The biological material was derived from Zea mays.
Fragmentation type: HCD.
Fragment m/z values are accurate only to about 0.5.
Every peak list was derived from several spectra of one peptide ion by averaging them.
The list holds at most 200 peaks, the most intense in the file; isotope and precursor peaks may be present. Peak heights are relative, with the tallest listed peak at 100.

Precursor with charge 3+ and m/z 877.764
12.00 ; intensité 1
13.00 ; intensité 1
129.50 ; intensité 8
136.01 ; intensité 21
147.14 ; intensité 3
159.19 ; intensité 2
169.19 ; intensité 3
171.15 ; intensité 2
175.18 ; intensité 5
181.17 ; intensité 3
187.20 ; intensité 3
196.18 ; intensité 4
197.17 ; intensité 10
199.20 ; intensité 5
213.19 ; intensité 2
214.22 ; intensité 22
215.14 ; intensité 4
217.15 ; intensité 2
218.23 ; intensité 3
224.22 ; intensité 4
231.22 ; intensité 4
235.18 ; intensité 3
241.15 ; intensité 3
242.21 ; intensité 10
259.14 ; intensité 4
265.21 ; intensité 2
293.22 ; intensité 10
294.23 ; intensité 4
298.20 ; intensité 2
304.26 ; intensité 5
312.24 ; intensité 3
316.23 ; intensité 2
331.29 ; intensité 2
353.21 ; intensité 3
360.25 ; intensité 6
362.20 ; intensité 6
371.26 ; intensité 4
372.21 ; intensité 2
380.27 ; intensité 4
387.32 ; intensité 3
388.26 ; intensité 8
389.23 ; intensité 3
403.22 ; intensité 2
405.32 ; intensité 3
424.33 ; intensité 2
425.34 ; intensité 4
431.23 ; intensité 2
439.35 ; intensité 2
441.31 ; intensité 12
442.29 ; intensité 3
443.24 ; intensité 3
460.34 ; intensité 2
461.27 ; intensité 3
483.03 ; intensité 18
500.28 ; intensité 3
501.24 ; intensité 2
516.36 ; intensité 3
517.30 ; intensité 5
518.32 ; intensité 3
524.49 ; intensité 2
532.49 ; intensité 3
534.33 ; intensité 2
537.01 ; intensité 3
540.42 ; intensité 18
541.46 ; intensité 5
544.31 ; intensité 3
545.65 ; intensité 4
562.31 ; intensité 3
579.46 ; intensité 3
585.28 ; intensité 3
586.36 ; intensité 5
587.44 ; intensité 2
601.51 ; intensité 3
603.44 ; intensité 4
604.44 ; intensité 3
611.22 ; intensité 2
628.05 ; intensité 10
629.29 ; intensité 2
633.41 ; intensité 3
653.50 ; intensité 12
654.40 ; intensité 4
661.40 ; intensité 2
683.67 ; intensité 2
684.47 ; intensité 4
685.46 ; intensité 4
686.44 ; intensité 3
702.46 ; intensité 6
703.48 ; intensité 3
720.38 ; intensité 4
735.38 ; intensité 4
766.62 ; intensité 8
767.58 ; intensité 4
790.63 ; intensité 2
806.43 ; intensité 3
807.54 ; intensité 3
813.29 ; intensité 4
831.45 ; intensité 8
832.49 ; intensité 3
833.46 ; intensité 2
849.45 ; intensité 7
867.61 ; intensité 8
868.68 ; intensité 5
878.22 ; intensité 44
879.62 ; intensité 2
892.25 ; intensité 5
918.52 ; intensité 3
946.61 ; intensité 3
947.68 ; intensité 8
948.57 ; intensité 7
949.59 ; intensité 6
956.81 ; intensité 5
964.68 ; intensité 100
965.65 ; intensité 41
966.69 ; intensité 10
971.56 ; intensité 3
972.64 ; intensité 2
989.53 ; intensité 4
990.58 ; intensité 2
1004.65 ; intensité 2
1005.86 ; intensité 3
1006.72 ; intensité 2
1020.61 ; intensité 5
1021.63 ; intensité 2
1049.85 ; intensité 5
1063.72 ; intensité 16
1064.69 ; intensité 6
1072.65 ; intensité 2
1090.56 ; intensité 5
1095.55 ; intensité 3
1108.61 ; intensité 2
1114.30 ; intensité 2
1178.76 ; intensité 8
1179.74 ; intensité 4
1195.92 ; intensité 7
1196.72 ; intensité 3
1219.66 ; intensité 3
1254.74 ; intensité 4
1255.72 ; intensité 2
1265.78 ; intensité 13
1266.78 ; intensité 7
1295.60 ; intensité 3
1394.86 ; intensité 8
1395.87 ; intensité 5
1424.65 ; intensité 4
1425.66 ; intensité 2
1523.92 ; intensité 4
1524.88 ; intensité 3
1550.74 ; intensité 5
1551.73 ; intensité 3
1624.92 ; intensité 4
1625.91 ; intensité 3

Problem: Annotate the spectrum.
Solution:
mz,ion
136.01,immonium Y
175.18,y1
214.22,a2
224.22,b2-H2O
242.21,b2
304.26,y2
387.32,b3-H2O
388.26,b3-NH3
405.32,b3
424.33,y3-NH3
441.31,y3
442.29,y3 13C
483.03,y8++
516.36,b4-H2O
517.30,b4-NH3
534.33,b4
540.42,y4
541.46,y4 13C
633.41,y11++
653.50,y5
654.40,y5 13C
702.46,b6-H2O
720.38,b6
766.62,y6
767.58,y6 13C
831.45,b7-H2O
867.61,y7
868.68,y7 13C
918.52,b8-H2O
946.61,y8-H2O
964.68,y8
965.65,y8 13C
989.53,b9-H2O
1063.72,y9
1064.69,y9 13C
1090.56,b10-H2O
1108.61,b10
1178.76,y10
1179.74,y10 13C
1265.78,y11
1266.78,y11 13C
1394.86,y12
1395.87,y12 13C
1523.92,y13
1524.88,y13 13C
1624.92,y14
1625.91,y14 13C

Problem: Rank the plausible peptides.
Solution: QIYESVESATEESDVPTLIVHER
Estimated confidence: 99%

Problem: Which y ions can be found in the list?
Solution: y1, y2, y3, y4, y5, y6, y7, y8, y9, y10, y11, y12, y13 and y14.

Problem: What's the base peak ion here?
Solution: The ion y8 gives the peak at m/z 964.68; it corresponds to the last 8 residues (PTLIVHER), charge 1+.

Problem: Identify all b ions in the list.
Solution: b2, b3, b4, b6 and b10.

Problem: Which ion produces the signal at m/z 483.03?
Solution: You are looking at y8++ at m/z 483.03, which corresponds to the last 8 residues (PTLIVHER), charge 2+.